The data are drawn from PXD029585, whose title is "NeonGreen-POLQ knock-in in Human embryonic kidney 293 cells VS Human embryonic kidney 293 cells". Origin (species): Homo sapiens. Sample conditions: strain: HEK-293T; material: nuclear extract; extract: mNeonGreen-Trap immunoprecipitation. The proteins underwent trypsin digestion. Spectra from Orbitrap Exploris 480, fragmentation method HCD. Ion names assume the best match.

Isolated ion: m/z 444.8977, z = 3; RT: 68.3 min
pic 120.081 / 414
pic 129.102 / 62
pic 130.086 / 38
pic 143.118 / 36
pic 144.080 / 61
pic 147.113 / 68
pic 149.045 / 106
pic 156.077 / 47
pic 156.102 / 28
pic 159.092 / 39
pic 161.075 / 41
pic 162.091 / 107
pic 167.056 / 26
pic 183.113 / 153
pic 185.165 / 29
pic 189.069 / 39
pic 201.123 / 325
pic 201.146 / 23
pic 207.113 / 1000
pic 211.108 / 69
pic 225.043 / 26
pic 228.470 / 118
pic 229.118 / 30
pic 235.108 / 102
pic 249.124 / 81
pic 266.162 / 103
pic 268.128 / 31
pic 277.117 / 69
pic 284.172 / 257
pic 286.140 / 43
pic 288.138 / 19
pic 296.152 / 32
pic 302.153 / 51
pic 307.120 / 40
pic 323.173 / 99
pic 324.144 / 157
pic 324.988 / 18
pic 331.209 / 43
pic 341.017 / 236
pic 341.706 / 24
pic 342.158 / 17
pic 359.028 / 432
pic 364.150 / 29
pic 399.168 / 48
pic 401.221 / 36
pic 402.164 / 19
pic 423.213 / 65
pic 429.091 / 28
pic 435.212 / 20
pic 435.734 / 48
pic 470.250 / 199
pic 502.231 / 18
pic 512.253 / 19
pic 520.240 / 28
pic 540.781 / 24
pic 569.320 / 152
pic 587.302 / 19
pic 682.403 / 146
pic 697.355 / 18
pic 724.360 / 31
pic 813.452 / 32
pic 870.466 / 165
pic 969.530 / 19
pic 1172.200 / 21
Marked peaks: imm F 120.081 | y1-H2O+ 129.102 | y1-NH3+ 130.086 | y1+ 147.113 | imm W 159.092 | internal GM-CO 161.075 | internal GM 189.069 | internal EV-CO 201.123 | a2+ 207.113 | internal EV-H2O 211.108 | internal EV 229.118 | b2+ 235.108 | internal FE-CO 249.124 | y2-H2O+ 266.162 | internal EVG-H2O 268.128 | internal FE 277.117 | y2+ 284.172 | internal EVG 286.140 | internal VGM 288.138 | internal WH-CO 296.152 | internal GML 302.153 | internal WH 324.144 | y5++ 341.706 | b3+ 364.150 | internal VGML 401.221 | internal VWH 423.213 | y7++ 435.734 | y3+ 470.250 | b5-H2O+ 502.231 | b5+ 520.240 | y9-H2O++ 540.781 | y4+ 569.320 | y5+ 682.403 | y6+ 813.452 | y7+ 870.466 | y8+ 969.530
Match: SFEVGMLVWHK (very strong)
Modifications: none
Formula: C63H93N15O15S
Precursor error: +1.2 ppm
Matched intensity: 68%
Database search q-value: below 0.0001
Source protein: PWWP domain-containing DNA repair factor 3A (PWWP3A, Q2TAK8)
Order taken from the database: S1-F2